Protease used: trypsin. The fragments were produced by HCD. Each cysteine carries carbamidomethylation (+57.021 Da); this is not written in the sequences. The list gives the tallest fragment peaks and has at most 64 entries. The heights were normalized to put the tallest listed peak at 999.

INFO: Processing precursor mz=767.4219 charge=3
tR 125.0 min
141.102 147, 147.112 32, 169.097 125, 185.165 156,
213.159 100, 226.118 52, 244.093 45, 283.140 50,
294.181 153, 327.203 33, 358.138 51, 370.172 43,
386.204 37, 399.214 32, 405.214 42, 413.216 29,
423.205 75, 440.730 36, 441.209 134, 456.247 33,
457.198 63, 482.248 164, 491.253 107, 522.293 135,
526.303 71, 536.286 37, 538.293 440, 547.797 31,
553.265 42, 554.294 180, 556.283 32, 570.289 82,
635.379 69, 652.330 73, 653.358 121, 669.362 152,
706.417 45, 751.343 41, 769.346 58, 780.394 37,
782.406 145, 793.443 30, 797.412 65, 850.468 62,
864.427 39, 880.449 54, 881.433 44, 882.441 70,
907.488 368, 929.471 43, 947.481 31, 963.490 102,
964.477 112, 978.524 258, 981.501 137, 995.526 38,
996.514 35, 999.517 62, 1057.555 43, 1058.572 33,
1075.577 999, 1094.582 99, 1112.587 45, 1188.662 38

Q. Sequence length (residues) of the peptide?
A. Length: 22 residues.

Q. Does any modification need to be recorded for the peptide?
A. No, there is none to report.

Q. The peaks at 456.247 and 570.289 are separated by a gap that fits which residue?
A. Measured gap 114.042 versus residue mass 114.043: a match to asparagine (N).

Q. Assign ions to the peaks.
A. 147.112: y_1, 294.181: y_2, 522.293: y_4, 635.379: y_5, 706.417: y_6, 793.443: y_7, 850.468: y_8, 907.488: y_9, 978.524: y_10, 1075.577: y_11, 538.293: y_11++, 1188.662: y_12, 213.159: b_2, 327.203: b_3, 456.247: b_4, 570.289: b_5, 669.362: b_6, 797.412: b_7, 999.517: b_9, 1112.587: b_10, 405.214: y_3-H2O, 1057.555: y_11-H2O, 553.265: b_5-NH3, 652.330: b_6-NH3, 780.394: b_7-NH3, 880.449: b_8-H2O, 881.433: b_8-NH3, 981.501: b_9-H2O, 1094.582: b_10-H2O, 185.165: a_2, 141.102: int. PA-CO, 169.097: int. PA, 226.118: int. PAG, 244.093: int. NE, 283.140: int. PAGG, 358.138: int. NEN, 370.172: int. PAGGS, 441.209: int. PAGGSA

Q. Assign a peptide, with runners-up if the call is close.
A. LVNENVQTTLIPAGGSAIVEFK
Match confidence: very high, 99%
Alternatives: none

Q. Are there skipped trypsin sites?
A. No, none.

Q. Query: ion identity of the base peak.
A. Peak at m/z 1075.577, assigned y_11: the last 11 residues (PAGGSAIVEFK), charge 1+.